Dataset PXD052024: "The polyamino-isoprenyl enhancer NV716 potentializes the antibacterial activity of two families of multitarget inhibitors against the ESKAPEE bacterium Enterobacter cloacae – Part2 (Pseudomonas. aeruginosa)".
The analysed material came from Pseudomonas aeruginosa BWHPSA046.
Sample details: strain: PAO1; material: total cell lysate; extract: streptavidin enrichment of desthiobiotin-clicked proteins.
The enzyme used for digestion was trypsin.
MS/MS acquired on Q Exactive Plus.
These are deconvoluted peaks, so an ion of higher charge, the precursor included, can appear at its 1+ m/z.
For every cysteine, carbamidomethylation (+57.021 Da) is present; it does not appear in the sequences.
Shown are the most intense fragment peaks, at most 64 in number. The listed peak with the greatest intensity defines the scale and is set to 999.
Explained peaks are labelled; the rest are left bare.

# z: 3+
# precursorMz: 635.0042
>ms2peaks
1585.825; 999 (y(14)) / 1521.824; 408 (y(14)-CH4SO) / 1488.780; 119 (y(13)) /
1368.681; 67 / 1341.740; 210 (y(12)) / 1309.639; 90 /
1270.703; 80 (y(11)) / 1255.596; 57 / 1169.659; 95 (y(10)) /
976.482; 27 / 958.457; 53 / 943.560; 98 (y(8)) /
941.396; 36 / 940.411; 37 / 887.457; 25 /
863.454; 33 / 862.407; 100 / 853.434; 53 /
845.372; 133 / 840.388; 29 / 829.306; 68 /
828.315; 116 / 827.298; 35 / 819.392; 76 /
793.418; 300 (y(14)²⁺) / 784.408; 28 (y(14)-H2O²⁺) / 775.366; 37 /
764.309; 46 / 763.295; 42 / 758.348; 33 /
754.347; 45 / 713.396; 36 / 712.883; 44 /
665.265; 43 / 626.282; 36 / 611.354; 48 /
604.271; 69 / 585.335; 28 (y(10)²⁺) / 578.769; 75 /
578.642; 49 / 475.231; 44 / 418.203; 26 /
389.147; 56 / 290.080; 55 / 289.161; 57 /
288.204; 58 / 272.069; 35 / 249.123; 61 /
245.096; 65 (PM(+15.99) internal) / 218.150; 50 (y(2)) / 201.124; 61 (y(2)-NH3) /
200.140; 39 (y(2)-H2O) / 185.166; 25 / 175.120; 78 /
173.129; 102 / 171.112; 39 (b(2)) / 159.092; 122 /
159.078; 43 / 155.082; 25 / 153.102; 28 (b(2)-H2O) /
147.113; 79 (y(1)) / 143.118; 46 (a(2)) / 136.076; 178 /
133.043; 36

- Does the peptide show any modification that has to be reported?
  Yep: oxidation on M5.

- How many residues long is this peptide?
  Its length is 17 residues.

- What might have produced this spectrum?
  LGFPM(+15.99)ATPELRDEVLAK
P(correct): 0.99

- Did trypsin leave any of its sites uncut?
  1 in total, after R11.

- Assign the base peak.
  At m/z 1585.825: y(14), corresponding to the last 14 residues (PMATPELRDEVLAK), charge 1+.